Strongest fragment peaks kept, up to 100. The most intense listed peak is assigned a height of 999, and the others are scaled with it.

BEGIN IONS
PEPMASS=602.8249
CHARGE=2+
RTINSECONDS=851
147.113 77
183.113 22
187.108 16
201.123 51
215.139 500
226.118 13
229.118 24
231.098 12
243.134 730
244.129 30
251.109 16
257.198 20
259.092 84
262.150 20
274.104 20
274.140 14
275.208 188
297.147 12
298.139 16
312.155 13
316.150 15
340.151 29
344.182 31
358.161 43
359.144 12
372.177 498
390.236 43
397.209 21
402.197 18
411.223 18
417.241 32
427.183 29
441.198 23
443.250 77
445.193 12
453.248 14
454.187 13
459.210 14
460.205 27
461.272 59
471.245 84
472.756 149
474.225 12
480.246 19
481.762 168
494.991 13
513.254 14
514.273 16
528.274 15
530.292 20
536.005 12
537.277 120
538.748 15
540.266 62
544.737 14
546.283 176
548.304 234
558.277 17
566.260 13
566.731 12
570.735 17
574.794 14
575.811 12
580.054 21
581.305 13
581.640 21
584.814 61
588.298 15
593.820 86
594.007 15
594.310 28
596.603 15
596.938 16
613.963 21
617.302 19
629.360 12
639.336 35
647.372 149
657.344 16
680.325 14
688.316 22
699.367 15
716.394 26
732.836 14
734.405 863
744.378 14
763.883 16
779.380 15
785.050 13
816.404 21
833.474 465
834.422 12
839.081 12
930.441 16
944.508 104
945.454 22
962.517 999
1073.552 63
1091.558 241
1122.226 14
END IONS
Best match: IEEVSVSADKK
Reliability: confident, 99%
Also possible: -
Precursor error: +0.5 ppm
Source protein: HTH La-type RNA-binding domain-containing protein (TGME49_268950, S8G965)
Organism: Toxoplasma gondii
Order not fixed by the main ion series: none
Fragment ions: 147.113 y1 | 275.208 y2 | 390.236 y3 | 461.272 y4 | 548.304 y5 | 647.372 y6 | 734.405 y7 | 833.474 y8 | 417.241 y8^2 | 962.517 y9 | 481.762 y9^2 | 1091.558 y10 | 546.283 y10^2 | 243.134 b2 | 372.177 b3 | 471.245 b4 | 558.277 b5 | 657.344 b6 | 744.378 b7 | 930.441 b9 | 257.198 y2-H2O | 530.292 y5-H2O | 629.360 y6-H2O | 716.394 y7-H2O | 944.508 y9-H2O | 472.756 y9-H2O^2 | 1073.552 y10-H2O | 537.277 y10-H2O^2 | 540.266 b5-H2O | 639.336 b6-H2O | 215.139 a2 | 344.182 a3 | 443.250 a4 | 593.820 parent-H2O^2 | 594.310 parent-NH3^2 | 187.108 int. VS | 201.123 int. EV-CO | 229.118 int. EV | 231.098 int. EE-CO | 244.129 int. DK | 259.092 int. EE | 274.104 int. SAD | 274.140 int. SVS | 298.139 int. EVS-H2O | 316.150 int. EVS | 340.151 int. EEV-H2O | 358.161 int. EEV | 402.197 int. SADK | 445.193 int. EEVS

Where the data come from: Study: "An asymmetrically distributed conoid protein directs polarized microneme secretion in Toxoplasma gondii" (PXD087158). Taxonomy: Toxoplasma gondii ME49. Recorded for this sample: extract: streptavidin enrichment of biotinylated proteins, in-gel tryptic digest. Digested with trypsin.